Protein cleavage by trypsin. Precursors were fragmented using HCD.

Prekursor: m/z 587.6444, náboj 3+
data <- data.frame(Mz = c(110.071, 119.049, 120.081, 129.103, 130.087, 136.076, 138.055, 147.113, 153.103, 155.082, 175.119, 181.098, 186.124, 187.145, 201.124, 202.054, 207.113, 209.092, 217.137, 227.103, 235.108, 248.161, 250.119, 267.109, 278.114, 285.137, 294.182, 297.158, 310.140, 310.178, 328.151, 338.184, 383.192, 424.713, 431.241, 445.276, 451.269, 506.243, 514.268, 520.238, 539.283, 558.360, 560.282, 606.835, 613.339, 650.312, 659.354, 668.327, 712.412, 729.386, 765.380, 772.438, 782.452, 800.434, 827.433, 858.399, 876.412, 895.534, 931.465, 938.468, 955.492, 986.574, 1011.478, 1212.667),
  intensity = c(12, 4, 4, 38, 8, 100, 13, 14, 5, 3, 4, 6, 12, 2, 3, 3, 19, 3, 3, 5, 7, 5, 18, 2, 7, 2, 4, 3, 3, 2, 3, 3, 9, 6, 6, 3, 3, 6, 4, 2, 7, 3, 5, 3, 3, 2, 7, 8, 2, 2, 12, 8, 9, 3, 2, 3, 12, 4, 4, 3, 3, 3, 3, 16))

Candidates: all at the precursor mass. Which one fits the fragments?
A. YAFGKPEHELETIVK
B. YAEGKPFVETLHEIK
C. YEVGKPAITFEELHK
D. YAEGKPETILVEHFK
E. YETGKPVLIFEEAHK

YAEGKPETILVEHFK (D).

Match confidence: 0.99
Ion assignments: 110.071 immonium H, 120.081 immonium F, 129.103 y1-H2O, 130.087 y1-NH3, 136.076 immonium Y, 147.113 y1, 186.124 int. GK, 207.113 a2, 209.092 int. PE-H2O, 227.103 int. PE, 235.108 b2, 267.109 int. EH, 285.137 int. HF, 294.182 y2, 310.140 int. PET-H2O, 328.151 int. PET, 431.241 y3, 560.282 y4, 606.835 y10++, 659.354 y5, 772.438 y6, 858.399 b8-H2O, 876.412 b8, 986.574 y8, 1212.667 y10
Further peaks fit a co-eluting peptide: NYISHLLNAK/2 at m/z 586.82, with 278.114 b2, 445.276 y4, 558.360 y5, 782.452 y7, 895.534 y8